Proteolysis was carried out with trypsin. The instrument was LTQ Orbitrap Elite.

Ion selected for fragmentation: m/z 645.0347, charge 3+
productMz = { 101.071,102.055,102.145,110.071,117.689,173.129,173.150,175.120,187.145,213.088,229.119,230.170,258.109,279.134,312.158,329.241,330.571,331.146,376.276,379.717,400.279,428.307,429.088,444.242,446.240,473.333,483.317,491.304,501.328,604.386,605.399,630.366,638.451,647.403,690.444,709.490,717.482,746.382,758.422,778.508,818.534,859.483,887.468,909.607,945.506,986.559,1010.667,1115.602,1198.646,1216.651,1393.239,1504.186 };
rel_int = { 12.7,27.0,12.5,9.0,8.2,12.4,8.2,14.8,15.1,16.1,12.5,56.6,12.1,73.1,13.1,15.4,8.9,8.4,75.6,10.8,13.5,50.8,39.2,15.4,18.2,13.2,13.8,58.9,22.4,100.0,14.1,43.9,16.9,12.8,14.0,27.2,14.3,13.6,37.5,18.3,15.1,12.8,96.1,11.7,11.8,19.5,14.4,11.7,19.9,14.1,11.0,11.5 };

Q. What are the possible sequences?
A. [TMT6plex]-GLTEQEVETILDK[TMT6plex]
Conf.: 0.99
Lower-ranked matches: none

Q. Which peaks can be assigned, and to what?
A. 604.386 is y3, 887.468 is b6, 376.276 is y1, 491.304 is y2, 230.170 is tag ion, 630.366 is b4, 758.422 is b5, 102.055 is imm. E, 501.328 is b3, 818.534 is y5, 717.482 is y4, 483.317 is b3-18, 400.279 is b2, 473.333 is a3, 101.071 is imm. Q, 229.119 is int. EV, 258.109 is int. EQ

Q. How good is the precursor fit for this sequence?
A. Since the calculated m/z is 645.0346, the error works out to +0.1 ppm.

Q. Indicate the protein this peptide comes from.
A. Cullin-3 (Cul3, B5DF89), residues 402 to 414.

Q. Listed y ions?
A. y1, y2, y3, y4 and y5.

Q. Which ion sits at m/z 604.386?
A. The annotation at m/z 604.386 is y3, which stands for the last 3 residues (LDK), charge 1+.